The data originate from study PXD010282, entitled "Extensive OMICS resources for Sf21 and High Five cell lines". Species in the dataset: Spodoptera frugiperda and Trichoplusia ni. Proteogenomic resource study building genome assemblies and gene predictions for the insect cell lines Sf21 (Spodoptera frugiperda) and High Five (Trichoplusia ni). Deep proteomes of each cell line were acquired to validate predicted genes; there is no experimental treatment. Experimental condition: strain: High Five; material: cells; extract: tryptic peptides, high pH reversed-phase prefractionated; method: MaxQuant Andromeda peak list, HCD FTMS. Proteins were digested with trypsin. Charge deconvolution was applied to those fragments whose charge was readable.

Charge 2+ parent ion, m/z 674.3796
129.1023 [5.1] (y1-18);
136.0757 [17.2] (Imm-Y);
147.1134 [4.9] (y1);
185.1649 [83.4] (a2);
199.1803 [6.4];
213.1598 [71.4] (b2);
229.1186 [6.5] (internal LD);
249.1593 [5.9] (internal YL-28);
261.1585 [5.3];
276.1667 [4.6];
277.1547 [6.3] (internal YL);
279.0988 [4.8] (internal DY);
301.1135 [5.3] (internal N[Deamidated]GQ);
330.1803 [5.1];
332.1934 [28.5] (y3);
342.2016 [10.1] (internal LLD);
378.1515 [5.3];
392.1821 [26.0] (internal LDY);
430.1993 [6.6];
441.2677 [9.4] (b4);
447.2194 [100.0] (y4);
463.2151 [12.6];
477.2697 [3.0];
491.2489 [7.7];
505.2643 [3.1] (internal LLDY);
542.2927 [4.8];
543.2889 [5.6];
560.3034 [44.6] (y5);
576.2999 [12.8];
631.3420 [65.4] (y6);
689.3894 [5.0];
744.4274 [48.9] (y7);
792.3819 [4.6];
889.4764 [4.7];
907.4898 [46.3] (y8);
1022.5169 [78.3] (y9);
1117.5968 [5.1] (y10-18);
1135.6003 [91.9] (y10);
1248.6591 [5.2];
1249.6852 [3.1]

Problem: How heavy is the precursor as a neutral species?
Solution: Mass (neutral) 1346.745 Da, computed as (m/z − 1.00728) × 2.

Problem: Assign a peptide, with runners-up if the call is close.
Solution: VLLDYLAIN[Deamidated]GQK
Probability: 99%

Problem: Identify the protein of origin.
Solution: Nipped-B protein (LOC118267316, A0A9R0E5C2, Spodoptera frugiperda), residues 931 to 942 (shared; other genes: 2).

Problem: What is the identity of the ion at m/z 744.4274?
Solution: The peak at m/z 744.4274 comes from y7, that is, the last 7 residues (LAINGQK), charge 1+.

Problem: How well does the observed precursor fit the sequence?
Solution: Error +0.1 ppm vs. calculated m/z 674.3796.